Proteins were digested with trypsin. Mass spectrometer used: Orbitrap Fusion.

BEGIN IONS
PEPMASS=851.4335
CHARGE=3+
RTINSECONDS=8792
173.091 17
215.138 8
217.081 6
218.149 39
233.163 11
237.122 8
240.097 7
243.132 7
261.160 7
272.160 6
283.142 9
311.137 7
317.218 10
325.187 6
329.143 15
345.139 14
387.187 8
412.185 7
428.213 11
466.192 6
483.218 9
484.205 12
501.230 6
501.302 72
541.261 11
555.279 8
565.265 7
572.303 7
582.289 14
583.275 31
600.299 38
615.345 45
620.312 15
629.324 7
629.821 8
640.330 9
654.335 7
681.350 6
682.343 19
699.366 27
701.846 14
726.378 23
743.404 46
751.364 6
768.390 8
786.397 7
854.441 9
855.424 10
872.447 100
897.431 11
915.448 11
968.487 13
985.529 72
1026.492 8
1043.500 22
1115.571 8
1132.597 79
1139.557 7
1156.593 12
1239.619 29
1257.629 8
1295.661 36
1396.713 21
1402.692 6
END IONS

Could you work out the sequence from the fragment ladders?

With m/z 851.4335 and charge 3+, the precursor has a neutral mass of 2551.279 Da.

Series: y; read from: C-terminus; start: water plus a proton (19.018):
y2 218.149: +199.131 = a mass that would fit A + K
y3 317.218: +99.069 = V
y5 501.302: +184.084 = a mass that would fit P + S
y6 615.345: +114.043 = N
y7 743.404: +128.059 = Q
y8 872.447: +129.043 = E
y9 985.529: +113.082 = L/I
y10 1132.597: +147.068 = F
y11 1295.661: +163.064 = Y
y12 1396.713: +101.052 = T
Interval from the last y ion to the full peptide (MH+): 1155.57 = a stretch of undetermined residues

b series, N-terminal end first, starting from the mass of a proton (1.007):
b2 173.091: +172.084 = a mass that would fit A + T
b3 272.160: +99.069 = V
b4 387.187: +115.027 = D
b5 501.230: +114.043 = N
b6 600.299: +99.069 = V
b7 699.366: +99.067 = V
b8 786.397: +87.031 = S
b9 915.448: +129.051 = E
b10 1043.500: +128.052 = Q
b11 1156.593: +113.093 = L/I
b12 1257.629: +101.036 = T

Together the steps give [172.084]VDNVVSEQLTYFLEQN[184.084]V[199.131], with each open stretch written as its mass. L = Leu or Ile.

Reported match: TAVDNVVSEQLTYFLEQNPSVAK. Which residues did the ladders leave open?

TA weighs 172.085, for the gap of 172.084.
PS weighs 184.085, for the gap of 184.084.
AK weighs 199.132, for the gap of 199.131.
The whole peptide comes to 2551.281 Da, against 2551.279 measured.

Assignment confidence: 0.99
Peak annotations:
mz,ion
218.149,y2
317.218,y3
501.302,y5
615.345,y6
743.404,y7
872.447,y8
985.529,y9
1132.597,y10
1295.661,y11
1396.713,y12
173.091,b2
272.160,b3
387.187,b4
501.230,b5
600.299,b6
699.366,b7
786.397,b8
915.448,b9
1043.500,b10
1156.593,b11
1257.629,b12
726.378,y7-NH3
854.441,y8-H2O
855.424,y8-NH3
428.213,y8-NH3^2
1115.571,y10-NH3
483.218,b5-H2O
484.205,b5-NH3
582.289,b6-H2O
583.275,b6-NH3
681.350,b7-H2O
682.343,b7-NH3
768.390,b8-H2O
897.431,b9-H2O
1139.557,b11-NH3
1239.619,b12-H2O
1402.692,b13-H2O
572.303,a6
215.138,internal-LT
217.081,internal-SE
233.163,internal-FL-CO
243.132,internal-LE
261.160,internal-FL
283.142,internal-YF-CO
311.137,internal-YF
329.143,internal-VDN
345.139,internal-SEQ
412.185,internal-TYF